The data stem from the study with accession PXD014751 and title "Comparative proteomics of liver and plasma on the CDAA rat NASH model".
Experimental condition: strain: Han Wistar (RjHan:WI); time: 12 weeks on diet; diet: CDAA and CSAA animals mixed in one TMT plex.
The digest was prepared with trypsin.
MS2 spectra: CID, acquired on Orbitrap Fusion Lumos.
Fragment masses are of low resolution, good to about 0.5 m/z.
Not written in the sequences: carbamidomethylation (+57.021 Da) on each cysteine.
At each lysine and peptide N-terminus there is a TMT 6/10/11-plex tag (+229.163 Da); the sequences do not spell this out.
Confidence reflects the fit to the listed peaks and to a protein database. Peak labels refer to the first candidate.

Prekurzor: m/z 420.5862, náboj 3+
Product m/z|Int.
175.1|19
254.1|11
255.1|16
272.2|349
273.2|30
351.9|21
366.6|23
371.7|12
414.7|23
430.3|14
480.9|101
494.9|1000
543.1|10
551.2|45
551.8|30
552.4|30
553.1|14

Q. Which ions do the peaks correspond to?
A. y2 +PR = 272.2; b6²⁺ = 494.9; p-H2O³⁺ = 414.7

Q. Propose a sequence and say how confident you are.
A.
* KAGSGEPR [99%]

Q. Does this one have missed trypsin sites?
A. Missed after K1; count 1.